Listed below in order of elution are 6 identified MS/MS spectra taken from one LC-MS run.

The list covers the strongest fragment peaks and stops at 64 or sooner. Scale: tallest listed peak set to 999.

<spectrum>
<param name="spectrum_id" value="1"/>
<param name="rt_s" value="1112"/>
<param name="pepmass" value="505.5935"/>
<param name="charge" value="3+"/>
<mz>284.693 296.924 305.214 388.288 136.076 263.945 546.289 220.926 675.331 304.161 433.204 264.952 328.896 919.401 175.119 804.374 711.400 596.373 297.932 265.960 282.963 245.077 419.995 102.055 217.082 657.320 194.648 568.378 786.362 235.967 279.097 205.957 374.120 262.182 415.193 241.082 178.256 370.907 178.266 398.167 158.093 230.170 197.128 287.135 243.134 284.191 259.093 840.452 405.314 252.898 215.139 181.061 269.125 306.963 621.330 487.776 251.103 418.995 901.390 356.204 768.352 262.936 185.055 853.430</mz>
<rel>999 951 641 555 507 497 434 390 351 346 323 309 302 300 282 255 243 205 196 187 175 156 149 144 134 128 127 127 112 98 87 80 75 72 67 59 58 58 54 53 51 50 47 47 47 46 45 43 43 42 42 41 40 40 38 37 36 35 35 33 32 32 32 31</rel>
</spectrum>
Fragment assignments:
  175.119 y1
  304.161 y2
  433.204 y3
  546.289 y4
  675.331 y5
  804.374 y6
  919.401 y7
  596.373 b2
  711.400 b3
  356.204 b3^2
  158.093 y1-NH3
  287.135 y2-NH3
  415.193 y3-H2O
  657.320 y5-H2O
  786.362 y6-H2O
  901.390 y7-H2O
  405.314 a1
  568.378 a2
  374.120 int DEE
  102.055 Imm-E
  136.076 Imm-Y
  305.214 intact tag
Top candidate: K[TMTpro]YDEELEER (99%)
Formula: C59[13C]7H104N14[15N]2O24
Matched intensity: 42%
Backbone bonds with an ion: 7 of 8
From protein: Transgelin (Tagln, P37804)
Protein positions: 21-29

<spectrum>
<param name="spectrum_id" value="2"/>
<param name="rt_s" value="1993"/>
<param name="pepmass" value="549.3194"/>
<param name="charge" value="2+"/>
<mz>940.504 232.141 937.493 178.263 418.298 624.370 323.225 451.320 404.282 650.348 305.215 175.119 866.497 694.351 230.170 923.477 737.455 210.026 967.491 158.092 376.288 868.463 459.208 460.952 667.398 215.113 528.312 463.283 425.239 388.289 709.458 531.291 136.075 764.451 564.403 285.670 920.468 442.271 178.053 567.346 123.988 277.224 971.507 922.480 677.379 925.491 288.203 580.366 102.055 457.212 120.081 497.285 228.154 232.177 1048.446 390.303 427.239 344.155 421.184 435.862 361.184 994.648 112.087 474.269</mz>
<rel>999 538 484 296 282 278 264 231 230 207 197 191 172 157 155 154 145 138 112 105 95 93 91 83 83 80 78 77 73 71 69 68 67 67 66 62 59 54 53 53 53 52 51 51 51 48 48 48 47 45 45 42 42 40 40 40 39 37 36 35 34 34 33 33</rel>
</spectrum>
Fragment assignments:
  175.119 y1
  232.141 y2
  361.184 y3
  474.269 y4
  531.291 y5
  694.351 y6
  404.282 b1
  567.346 b2
  624.370 b3
  737.455 b4
  866.497 b5
  158.092 y1-NH3
  215.113 y2-NH3
  344.155 y3-NH3
  376.288 a1
  709.458 a4
  102.055 Imm-E
  112.087 Imm-R-NH3
  136.075 Imm-Y
  305.215 intact tag
Top candidate: [TMTpro]-VYGIEGR (99%)
Formula: C43[13C]7H81N11[15N]2O14
Matched intensity: 34%
Backbone bonds with an ion: 6 of 6
From protein: ATP synthase peripheral stalk subunit OSCP, mitochondrial (Atp5po, Q9DB20)
Protein positions: 34-40

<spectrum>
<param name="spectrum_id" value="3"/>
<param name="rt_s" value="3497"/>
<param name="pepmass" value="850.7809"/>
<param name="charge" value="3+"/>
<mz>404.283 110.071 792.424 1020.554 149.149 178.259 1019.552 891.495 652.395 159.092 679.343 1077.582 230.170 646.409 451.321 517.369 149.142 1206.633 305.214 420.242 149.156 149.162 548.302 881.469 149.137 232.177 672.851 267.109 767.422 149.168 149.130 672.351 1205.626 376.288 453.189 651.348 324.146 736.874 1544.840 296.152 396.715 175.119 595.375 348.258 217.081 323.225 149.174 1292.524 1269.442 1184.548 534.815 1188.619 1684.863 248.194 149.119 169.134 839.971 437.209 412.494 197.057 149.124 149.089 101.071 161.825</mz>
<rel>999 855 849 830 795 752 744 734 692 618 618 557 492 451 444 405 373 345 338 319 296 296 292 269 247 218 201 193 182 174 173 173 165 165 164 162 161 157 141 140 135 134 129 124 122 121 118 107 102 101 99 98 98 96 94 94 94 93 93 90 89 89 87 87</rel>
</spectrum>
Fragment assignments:
  451.321 y1
  595.375 y3
  652.395 y4
  767.422 y5
  881.469 y6
  1077.582 y8
  1206.633 y9
  672.351 y10^2
  420.242 b1
  548.302 b2
  679.343 b3
  792.424 b4
  891.495 b5
  1019.552 b6
  1205.626 b7
  1188.619 b7-NH3
  651.348 a3
  267.109 int HE
  296.152 int WH-CO
  324.146 int WH
  453.189 int WHE
  101.071 Imm-Q
  110.071 Imm-H
  159.092 Imm-W
  305.214 intact tag
  672.851 y10^2 isotope
  1020.554 b6 isotope
Top candidate: [TMTpro]-DQMLVQWHEPVNDGGSK[TMTpro] isolated at M+2 (99%)
Formula: C99[13C]14H176N26[15N]4O34S
Matched intensity: 55%
Backbone bonds with an ion: 14 of 16
From protein: Titin (Ttn, A2ASS6)
Protein positions: 26308-26324

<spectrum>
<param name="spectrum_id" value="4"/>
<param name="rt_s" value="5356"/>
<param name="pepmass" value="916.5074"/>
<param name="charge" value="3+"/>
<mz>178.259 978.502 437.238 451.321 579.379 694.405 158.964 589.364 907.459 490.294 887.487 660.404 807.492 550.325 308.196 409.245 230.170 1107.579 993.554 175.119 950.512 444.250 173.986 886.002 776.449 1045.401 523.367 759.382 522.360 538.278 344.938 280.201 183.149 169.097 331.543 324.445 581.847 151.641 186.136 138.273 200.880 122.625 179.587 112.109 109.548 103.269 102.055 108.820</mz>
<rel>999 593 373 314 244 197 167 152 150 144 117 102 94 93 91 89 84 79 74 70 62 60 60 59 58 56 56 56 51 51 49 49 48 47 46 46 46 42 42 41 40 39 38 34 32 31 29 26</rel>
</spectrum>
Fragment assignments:
  451.321 y1
  522.360 y2
  579.379 y3
  694.405 y4
  807.492 y5
  993.554 y7
  490.294 b2
  589.364 b3
  660.404 b4
  907.459 b6
  978.502 b7
  950.512 a7
  308.196 int PPL
  437.238 int PPLE
  550.325 int PPLEI
  102.055 Imm-E
Top candidate: [TMTpro]-GQVASC[Carbamidomethyl]APPLEILNGEIN[Deamidated]GAK[TMTpro] (99%)
Formula: C107[13C]14H201N27[15N]4O38S
Matched intensity: 50%
Backbone bonds with an ion: 11 of 20
From protein: Complement factor H (Cfh, P06909)
Protein positions: 624-644

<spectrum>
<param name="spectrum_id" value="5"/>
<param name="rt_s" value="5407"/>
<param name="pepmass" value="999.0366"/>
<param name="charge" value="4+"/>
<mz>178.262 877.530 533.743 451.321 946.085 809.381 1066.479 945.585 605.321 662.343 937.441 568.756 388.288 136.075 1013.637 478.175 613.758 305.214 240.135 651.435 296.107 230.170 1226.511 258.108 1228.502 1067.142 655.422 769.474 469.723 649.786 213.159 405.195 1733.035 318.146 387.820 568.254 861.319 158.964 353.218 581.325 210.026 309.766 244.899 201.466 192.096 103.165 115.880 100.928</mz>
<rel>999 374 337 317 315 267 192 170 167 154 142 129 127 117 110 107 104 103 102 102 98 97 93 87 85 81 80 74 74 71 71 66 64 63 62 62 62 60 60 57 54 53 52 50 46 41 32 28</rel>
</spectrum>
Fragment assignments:
  451.321 y1
  651.435 y3
  877.530 y5
  655.422 y6^2
  769.474 y8^2
  945.585 y12^2
  605.321 b3
  662.343 b4
  809.381 b5
  937.441 b6
  1066.479 b7
  1226.511 b8
  240.135 int PAA
  353.218 int PAAI
  136.075 Imm-Y
  305.214 intact tag
  946.085 y12^2 isotope
Top candidate: [TMTpro]-NDAGM[Oxidation]QEC[Carbamidomethyl]YATLSVLEPAAIVEK[TMTpro]PESIK[TMTpro] isolated at M+1 (90%)
Formula: C156[13C]21H290N36[15N]6O56S2
Matched intensity: 45%
Backbone bonds with an ion: 12 of 27
From protein: Titin (Ttn, A2ASS6)
Protein positions: 8457-8484

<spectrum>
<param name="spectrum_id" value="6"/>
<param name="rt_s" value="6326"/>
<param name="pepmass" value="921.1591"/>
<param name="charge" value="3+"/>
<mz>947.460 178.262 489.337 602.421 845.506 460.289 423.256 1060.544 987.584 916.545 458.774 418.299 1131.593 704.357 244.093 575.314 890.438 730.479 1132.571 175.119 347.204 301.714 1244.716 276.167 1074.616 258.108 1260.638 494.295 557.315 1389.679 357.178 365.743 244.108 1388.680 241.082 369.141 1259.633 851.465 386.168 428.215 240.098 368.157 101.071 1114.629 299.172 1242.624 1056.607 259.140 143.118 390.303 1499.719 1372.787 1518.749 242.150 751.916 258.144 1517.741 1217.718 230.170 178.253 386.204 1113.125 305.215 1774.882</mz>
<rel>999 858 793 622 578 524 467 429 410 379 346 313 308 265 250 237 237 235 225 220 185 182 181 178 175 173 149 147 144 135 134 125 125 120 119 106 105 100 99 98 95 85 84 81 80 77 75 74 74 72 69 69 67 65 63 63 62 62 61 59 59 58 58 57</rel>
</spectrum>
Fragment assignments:
  175.119 y1
  276.167 y2
  347.204 y3
  460.289 y4
  575.314 y5
  704.357 y6
  890.438 y7
  947.460 y8
  1060.544 y9
  1259.633 y11
  1388.680 y12
  418.299 b1
  489.337 b2
  602.421 b3
  730.479 b4
  845.506 b5
  916.545 b6
  987.584 b7
  1074.616 b8
  1244.716 b10
  1372.787 b11
  259.140 y2-NH3
  1242.624 y11-NH3
  1499.719 y13-NH3
  1056.607 b8-H2O
  390.303 a1
  240.098 int QE-H2O
  242.150 int LQ
  244.093 int QD
  244.108 int GW
  258.108 int QE
  258.144 int SGL
  299.172 int GLQ
  357.178 int LQD
  368.157 int QEQ-H2O
  386.168 int QEQ
  386.204 int SGLQ
  428.215 int ALQD
  101.071 Imm-Q
  305.215 intact tag
  1260.638 y11 isotope
  1389.679 y12 isotope
Top candidate: [TMTpro]-LALQDAASGLQEQAIGWEDLATR isolated at M+1 (98%)
Formula: C114[13C]7H195N31[15N]2O40
Matched intensity: 71%
Backbone bonds with an ion: 20 of 22
From protein: Multimerin-2 (Mmrn2, A6H6E2)
Protein positions: 639-661

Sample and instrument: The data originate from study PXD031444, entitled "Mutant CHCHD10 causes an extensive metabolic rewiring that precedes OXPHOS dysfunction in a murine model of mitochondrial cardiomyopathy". The sample comes from Mus musculus. The sample: material: heart. Cleaved with trypsin. The mass spectrometer used was Orbitrap Fusion Lumos, with HCD as the fragmentation method.